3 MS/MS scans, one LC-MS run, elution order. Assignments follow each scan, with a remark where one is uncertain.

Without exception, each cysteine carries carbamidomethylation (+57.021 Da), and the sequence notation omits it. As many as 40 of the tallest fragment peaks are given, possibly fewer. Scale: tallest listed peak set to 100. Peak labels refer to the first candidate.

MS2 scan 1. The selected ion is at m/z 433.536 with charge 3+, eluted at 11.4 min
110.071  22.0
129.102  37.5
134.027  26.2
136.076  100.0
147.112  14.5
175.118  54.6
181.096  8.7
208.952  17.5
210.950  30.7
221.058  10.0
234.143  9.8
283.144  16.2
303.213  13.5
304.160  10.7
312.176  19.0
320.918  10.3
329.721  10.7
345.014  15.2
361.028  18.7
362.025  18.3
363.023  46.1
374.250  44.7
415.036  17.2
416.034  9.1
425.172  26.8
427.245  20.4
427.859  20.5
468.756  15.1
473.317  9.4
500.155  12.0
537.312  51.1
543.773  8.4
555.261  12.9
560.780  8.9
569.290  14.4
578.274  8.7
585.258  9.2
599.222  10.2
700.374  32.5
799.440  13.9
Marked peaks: 110.071 (imm H), 136.076 (imm Y), 175.118 (y1), 303.213 (y2), 374.250 (y3), 427.859 (p-NH3+++), 468.756 (y7++), 500.155 (b4), 537.312 (y4), 560.780 (y9-H2O++), 599.222 (b5), 700.374 (y5), 799.440 (y6)
Candidates:
1. CSN(+0.98)HVYYAKR: 98%
Modifications: deamidation on N3 | Chemical formula: C56H83N17O17S | Calculated mass: 1297.5874 Da | Bond coverage: 7 of 9 | Protein: Acrosin-binding protein (ACRBP, Q8NEB7) | Residues: 111-120

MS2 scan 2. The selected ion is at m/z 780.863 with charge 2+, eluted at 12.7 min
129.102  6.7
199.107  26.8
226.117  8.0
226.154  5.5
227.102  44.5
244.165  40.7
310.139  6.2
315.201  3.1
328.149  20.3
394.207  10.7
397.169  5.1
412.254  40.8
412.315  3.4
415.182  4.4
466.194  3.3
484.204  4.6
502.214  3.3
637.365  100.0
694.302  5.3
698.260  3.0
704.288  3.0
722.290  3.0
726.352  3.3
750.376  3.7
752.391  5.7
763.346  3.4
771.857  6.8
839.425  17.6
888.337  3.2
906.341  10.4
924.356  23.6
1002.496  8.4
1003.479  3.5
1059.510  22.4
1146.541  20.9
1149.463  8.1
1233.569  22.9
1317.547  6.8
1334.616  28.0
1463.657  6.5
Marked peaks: 129.102 (y1-H2O), 199.107 (a2), 226.117 (PQ internal), 226.154 (y2-H2O), 227.102 (b2), 244.165 (y2), 310.139 (b3-H2O), 315.201 (y3), 328.149 (b3), 394.207 (PQPA internal), 397.169 (b4-H2O), 412.254 (y4), 415.182 (b4), 484.204 (b5-H2O), 502.214 (b5), 637.365 (y6), 694.302 (a7), 704.288 (b7-H2O), 722.290 (b7), 752.391 (y7), 771.857 (p-H2O++), 839.425 (y8), 906.341 (b9-H2O), 924.356 (b9), 1002.496 (y9), 1059.510 (y10), 1146.541 (y11), 1149.463 (b11), 1233.569 (y12), 1317.547 (b13), 1334.616 (y13), 1463.657 (y14)
Candidates:
1. PETSSGYSDPQPAPK: 99%
Modifications: none | Chemical formula: C67H101N17O26 | Calculated mass: 1559.7104 Da | Bond coverage: 12 of 14 | Cleavage: one end was not made by the enzyme

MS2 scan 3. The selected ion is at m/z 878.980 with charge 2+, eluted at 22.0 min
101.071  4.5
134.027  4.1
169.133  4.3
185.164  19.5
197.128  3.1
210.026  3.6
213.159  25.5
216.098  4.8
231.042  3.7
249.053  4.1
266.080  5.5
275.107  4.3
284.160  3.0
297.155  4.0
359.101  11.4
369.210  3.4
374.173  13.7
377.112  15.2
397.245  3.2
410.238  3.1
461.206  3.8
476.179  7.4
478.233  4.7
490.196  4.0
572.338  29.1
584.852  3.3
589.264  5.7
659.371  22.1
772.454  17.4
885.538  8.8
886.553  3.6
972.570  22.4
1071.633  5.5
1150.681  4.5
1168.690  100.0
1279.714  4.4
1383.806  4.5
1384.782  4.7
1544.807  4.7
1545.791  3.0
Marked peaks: 169.133 (PV-CO internal), 185.164 (a2), 197.128 (PV internal), 213.159 (b2), 216.098 (NT internal), 284.160 (PVS internal), 359.101 (CSQ(+0.98)-H2O internal), 377.112 (CSQ(+0.98) internal), 397.245 (PVSI internal), 490.196 (LCSQ(+0.98) internal), 572.338 (y5), 584.852 (y11++), 589.264 (b5), 659.371 (y6), 772.454 (y7), 885.538 (y8), 972.570 (y9), 1071.633 (y10), 1150.681 (y11-H2O), 1168.690 (y11), 1279.714 (y12-H2O), 1544.807 (y14)
Candidates:
1. VLCSQ(+0.98)PVSILSPNTLK: 55%

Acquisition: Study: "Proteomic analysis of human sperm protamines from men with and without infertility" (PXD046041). Source organism: Homo sapiens. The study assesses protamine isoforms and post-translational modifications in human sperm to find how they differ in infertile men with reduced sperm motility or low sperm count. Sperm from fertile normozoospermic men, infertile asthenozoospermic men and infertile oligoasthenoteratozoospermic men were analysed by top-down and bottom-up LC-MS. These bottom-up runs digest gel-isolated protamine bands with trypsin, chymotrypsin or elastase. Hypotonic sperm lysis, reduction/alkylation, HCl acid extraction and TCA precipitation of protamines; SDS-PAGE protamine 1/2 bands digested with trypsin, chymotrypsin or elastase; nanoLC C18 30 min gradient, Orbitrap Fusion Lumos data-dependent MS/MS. Sample details: material: sperm; extract: acid-extracted protamines, gel bands of protamine 1 and 2. Proteolysis: trypsin. Mass spectrometer used: Orbitrap Fusion Lumos.